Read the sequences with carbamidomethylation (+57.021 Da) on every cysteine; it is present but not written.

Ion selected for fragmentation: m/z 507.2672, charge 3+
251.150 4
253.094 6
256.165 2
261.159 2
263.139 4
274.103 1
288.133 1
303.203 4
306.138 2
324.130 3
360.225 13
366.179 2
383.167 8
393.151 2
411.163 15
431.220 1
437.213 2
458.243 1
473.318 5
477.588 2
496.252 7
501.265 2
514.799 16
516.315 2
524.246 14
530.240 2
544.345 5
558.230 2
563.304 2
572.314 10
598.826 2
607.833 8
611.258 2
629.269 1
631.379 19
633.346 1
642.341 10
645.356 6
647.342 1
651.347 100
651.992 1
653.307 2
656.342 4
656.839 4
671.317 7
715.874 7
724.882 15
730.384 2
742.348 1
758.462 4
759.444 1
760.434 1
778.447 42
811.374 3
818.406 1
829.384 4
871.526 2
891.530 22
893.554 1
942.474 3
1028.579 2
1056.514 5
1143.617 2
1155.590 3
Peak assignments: y3 303.20; y4 360.23; y6 544.35; y7 631.38; y8 778.45; y9 891.53; y10^2 514.80; y11 1143.62; y11^2 572.31; y12^2 607.83; y13^2 651.35; y14^2 724.88; b6 629.27; b7 742.35; b10^2 524.25; y8-H2O 760.43; y11-H2O^2 563.30; y12-H2O^2 598.83; y13-H2O^2 642.34; y14-H2O^2 715.87; b3-H2O 288.13; b6-H2O 611.26; p-H2O^3 501.27; int(HL) 251.15; int(DH) 253.09; int(LF) 261.16; int(SAD) 274.10; int(ADH) 324.13; int(DHL) 366.18; int(SADH) 411.16; int(ADHL) 437.21
Possible peptides: {"AFSADHLFSALGGVK": "very strong, 99%"}
PTMs: none; Molecular formula: C70H106N18O20; Monoisotopic mass: 1518.7831 Da; Error: -2.2 ppm; Explained intensity: 77%; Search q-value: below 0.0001; Source protein: Transporter (MXAN_6976, Q1CWY2); Position in protein: 95-109; Measured neutral mass: 1518.780 Da

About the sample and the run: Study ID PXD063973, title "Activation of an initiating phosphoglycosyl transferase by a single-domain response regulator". In terms of species, the sample is from Myxococcus xanthus DK 1622. Sample details: strain: DK1622 background; material: cells. Cleavage enzyme: trypsin. Instrument: Orbitrap Exploris 480 (fragmentation by HCD).